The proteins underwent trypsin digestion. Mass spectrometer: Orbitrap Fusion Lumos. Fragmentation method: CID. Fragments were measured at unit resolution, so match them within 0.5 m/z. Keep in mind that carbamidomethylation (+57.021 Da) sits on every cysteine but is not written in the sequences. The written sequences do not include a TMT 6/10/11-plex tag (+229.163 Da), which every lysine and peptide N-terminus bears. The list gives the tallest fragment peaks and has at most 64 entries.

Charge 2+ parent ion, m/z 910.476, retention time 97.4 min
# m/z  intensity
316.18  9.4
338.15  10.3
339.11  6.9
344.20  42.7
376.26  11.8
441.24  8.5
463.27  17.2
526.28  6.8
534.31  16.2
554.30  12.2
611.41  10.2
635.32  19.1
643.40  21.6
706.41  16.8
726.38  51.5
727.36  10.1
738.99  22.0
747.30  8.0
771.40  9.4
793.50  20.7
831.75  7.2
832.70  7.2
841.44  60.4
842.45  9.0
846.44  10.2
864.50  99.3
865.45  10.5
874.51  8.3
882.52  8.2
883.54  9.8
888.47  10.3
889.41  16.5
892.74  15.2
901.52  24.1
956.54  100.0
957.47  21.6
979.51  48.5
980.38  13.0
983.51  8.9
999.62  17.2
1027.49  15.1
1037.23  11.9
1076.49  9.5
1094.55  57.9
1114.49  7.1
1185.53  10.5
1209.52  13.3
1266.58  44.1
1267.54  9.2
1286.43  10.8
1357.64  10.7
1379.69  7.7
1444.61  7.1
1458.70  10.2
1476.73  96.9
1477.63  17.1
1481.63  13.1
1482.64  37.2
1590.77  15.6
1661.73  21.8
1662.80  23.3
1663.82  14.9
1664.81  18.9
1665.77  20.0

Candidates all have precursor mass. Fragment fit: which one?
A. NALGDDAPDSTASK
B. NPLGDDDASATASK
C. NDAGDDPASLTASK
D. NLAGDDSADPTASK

Chosen: B (NPLGDDDASATASK).

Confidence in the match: secure, 99%
Fragment annotation: {"376.26": "y1", "463.27": "y2", "534.31": "y3", "635.32": "y4", "706.41": "y5", "793.50": "y6", "864.50": "y7", "979.51": "y8", "1094.55": "y9", "1209.52": "y10", "1266.58": "y11", "1379.69": "y12", "1476.73": "y13", "738.99": "y13^2", "344.20": "b1", "441.24": "b2", "554.30": "b3", "611.41": "b4", "726.38": "b5", "841.44": "b6", "956.54": "b7", "1027.49": "b8", "1114.49": "b9", "1185.53": "b10", "1357.64": "b12", "1444.61": "b13", "846.44": "y7-H2O", "1076.49": "y9-H2O", "1458.70": "y13-H2O", "316.18": "a1", "526.28": "a3", "901.52": "p-H2O^2", "727.36": "b5 13C", "842.45": "b6 13C", "865.45": "y7 13C", "957.47": "b7 13C", "980.38": "y8 13C", "1267.54": "y11 13C", "1477.63": "y13 13C"}